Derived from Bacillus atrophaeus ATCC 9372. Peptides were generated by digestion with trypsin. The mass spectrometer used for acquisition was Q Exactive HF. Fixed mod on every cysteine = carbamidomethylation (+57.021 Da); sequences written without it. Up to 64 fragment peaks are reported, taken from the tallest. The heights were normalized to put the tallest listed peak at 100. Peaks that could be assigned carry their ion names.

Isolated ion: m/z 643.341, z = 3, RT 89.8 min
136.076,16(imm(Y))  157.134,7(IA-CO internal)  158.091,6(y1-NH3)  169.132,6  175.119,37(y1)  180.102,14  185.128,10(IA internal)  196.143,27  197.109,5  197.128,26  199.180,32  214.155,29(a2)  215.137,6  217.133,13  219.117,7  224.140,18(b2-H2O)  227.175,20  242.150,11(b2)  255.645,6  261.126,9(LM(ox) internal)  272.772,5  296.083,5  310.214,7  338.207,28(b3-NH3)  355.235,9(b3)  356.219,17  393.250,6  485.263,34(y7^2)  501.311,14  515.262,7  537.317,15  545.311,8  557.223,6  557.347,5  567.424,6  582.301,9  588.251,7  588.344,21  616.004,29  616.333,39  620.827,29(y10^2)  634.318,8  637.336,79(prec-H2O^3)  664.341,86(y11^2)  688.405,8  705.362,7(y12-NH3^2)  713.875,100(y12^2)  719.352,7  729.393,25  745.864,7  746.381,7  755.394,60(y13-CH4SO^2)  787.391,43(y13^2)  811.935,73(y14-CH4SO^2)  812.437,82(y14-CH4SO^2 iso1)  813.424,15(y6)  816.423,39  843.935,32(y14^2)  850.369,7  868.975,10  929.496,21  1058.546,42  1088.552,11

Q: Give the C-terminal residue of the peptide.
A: Arginine [R].

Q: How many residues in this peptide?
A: Length: 16 residues.

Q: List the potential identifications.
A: QLLM(ox)VSGVDRYYQIAR (high, 99%)
Looks chimeric with: LIEISPENLTR [z=2] - b2 227.175, b3 356.219, y6 729.393, y7 816.423, y9 1058.546